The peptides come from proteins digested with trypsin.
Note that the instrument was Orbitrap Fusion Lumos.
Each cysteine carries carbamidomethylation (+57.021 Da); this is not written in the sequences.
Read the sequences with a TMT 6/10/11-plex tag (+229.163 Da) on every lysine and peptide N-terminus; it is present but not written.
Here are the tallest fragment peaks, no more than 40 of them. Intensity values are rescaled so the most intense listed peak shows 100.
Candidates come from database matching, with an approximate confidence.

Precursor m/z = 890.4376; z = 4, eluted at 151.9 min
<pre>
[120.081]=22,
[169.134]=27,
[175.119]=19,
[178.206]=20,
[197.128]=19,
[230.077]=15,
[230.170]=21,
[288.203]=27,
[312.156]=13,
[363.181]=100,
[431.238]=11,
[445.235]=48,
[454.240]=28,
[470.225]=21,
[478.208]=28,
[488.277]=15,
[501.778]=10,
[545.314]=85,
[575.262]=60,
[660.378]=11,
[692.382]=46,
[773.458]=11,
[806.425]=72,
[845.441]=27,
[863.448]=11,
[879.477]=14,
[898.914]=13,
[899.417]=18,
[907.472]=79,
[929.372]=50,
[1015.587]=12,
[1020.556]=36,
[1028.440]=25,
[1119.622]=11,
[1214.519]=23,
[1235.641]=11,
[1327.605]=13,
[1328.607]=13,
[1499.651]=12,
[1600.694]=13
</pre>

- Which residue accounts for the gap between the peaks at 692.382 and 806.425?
  The observed gap, 114.043, agrees with the residue mass of asparagine (N), 114.043.

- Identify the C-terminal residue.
  R = arginine.

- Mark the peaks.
  imm(F)	120.081
internal PV-CO	169.134
y1	175.119
internal PV	197.128
internal DN	230.077
whole tag	230.170
internal VDP	312.156
y3	363.181
internal PVTGD	470.225
y4	478.208
b3	545.314
y5	575.262
b4	692.382
b5	806.425
a6	879.477
y16++	898.914
y16++ M+1	899.417
b6	907.472
y8	929.372
b7	1020.556
y9	1028.440
b8	1119.622
y10	1214.519
y11	1327.605
y11 M+1	1328.607
y13	1499.651
y14	1600.694

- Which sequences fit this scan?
    SLDFNTLVDNISVDPVTGDLWVGCHPN(deam)GMR	0.99

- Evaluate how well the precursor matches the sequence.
  By calculation the m/z is 890.4353, which means an error of +2.6 ppm.

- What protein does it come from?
  Paraoxonase (PON1, A0ABI7WBS0), residues 261 to 290.

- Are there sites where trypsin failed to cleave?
  Count: 0.